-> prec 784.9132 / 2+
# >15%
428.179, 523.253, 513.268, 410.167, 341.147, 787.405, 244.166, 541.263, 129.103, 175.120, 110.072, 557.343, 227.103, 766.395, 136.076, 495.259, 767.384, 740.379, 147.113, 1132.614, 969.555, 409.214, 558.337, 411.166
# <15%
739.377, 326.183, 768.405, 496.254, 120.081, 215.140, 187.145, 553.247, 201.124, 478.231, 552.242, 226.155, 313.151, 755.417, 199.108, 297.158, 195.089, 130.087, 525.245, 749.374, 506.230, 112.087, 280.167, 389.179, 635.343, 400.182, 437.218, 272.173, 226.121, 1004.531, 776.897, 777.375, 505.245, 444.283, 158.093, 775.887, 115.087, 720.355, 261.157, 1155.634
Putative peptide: EVAHYTLNQIQPR
Estimated confidence: fairly high, 90%
Mods: none; Theoretical neutral mass: 1567.8107 Da; Share of listed intensity explained: 15%; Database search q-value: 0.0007; Observed mass: 1567.812 Da; Order not fixed by the main ion series: E1-A3, T6-L7, N8-Q11
Identified fragments:
y1: 175.120
y2: 272.173
y6: 755.417
y8: 969.555
y9: 1132.614
y10(2+): 635.343
b4: 437.218
y1-17: 158.093
a2: 201.124
imm H: 110.072
imm R-17: 112.087
imm Y: 136.076

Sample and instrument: The peptides result from digestion with trypsin. Fragmentation: HCD.